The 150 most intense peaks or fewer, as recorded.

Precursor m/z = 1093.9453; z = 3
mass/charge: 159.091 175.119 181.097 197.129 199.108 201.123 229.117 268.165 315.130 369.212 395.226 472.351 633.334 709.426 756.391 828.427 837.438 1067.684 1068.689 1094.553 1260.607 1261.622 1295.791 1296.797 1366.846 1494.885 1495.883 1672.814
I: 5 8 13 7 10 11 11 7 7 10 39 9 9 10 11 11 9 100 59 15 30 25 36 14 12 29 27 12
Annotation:
- y4, 472.35
- y10, 1067.68
- y12 +DL, 1295.79
- y13 +A, 1366.85
- y15 +GA, 1494.89
- b2 +EV, 229.12
- b5 +FEK, 633.33
- b12, 1260.61
- b16, 1672.81
- b16-NH3(2+), 828.43
- a2, 201.12
- int. PT-H2O, 181.10
- int. PT, 199.11
- int. GAAD, 315.13
- int. LPAS, 369.21
- y10 13C, 1068.69
- y12 13C, 1296.80
- y15 13C, 1495.88
Top hit: EVFEKGGIGDDLPTLTLGAADLPASIVQLIVK [90%]
Theoretical neutral mass: 3278.8014 Da; Error: +3.9 ppm; Backbone bonds with an ion: 9 of 31; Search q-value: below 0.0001; Source protein: Tyrosine--tRNA ligase (tyrS, Q5LQK5); Residues: 327-358; Protein's organism: Ruegeria pomeroyi; Precursor neutral mass: 3278.814 Da; Stretches of unproven order: E1-V2, F3-K5, G6-L12, P13-T16, G18-A19, D21-L22, P23-Q28, L29-K32

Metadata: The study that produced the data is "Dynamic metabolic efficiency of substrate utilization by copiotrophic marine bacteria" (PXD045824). Species listed for the study: Alteromonas macleodii and Ruegeria pomeroyi DSS-3. The proteins were cleaved with trypsin. The measurements were made on Orbitrap Fusion.